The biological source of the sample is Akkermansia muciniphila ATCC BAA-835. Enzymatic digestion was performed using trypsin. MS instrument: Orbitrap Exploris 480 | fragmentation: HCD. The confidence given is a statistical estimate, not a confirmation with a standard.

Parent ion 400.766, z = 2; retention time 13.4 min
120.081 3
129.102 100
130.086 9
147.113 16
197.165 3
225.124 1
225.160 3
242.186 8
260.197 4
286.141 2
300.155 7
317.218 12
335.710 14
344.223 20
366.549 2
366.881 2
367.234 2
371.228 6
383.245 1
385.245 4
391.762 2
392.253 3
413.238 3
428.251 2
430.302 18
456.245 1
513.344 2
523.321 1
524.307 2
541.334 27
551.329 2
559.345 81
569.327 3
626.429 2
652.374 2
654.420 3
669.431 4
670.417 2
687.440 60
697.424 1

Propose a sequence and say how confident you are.
LKELGLK
Certainty: confident, 98%

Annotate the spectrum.
129.102	y1-H2O
559.345	y5
687.440	y6
541.334	b5
344.223	y6 2+
430.302	y4
147.113	y1
335.710	y6-NH3 2+
317.218	y3
130.086	y1-NH3
242.186	b2
300.155	int. ELG
371.228	b3
669.431	y6-H2O
260.197	y2
392.253	precursor-NH3 2+
225.160	b2-NH3
654.420	b6
413.238	int. ELGL
670.417	y6-NH3
391.762	precursor-H2O 2+
428.251	int. KELG
524.307	b5-NH3
523.321	b5-H2O

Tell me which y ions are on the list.
y1, y2, y3, y4, y5 and y6.

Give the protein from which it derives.
Carbamoyl phosphate synthase large chain (carB, B2URJ1), residues 673 to 679; number of other genes with the same peptide: 1.

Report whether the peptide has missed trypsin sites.
Cleavage did not occur after K2; the total is 1.